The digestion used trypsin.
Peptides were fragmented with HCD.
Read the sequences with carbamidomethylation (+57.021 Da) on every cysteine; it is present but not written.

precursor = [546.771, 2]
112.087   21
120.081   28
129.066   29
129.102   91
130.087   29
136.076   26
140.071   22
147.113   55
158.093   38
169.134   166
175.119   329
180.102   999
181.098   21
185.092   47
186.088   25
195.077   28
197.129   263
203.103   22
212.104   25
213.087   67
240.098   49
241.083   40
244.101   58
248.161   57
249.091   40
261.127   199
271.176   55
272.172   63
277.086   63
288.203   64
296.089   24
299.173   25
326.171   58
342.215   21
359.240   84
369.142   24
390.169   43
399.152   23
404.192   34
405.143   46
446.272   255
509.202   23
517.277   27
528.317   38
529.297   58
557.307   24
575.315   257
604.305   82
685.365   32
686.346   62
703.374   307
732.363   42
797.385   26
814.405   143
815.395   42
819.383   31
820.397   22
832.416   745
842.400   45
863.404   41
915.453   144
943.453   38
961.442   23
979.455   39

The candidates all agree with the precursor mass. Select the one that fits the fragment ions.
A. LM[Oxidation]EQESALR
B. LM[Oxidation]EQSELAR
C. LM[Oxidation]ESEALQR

A (LM[Oxidation]EQESALR). Count of matched b and y ions: 10 for A, 8 for B and 6 for C.

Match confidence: 0.99
Matched peaks:
* 112.09 = imm(R-NH3)
* 158.09 = y1-NH3
* 175.12 = y1
* 197.13 = b2-CH4SO
* 249.09 = int. M[Oxidation]E-CO
* 261.13 = b2
* 271.18 = y2-NH3
* 277.09 = int. M[Oxidation]E
* 288.20 = y2
* 326.17 = b3-CH4SO
* 342.22 = y3-NH3
* 359.24 = y3
* 390.17 = b3
* 405.14 = int. M[Oxidation]EQ
* 446.27 = y4
* 557.31 = y5-H2O
* 575.32 = y5
* 685.37 = y6-H2O
* 686.35 = y6-NH3
* 703.37 = y6
* 814.41 = y7-H2O
* 815.40 = y7-NH3
* 832.42 = y7
* 915.45 = y8-CH4SO
* 961.44 = y8-H2O
* 979.46 = y8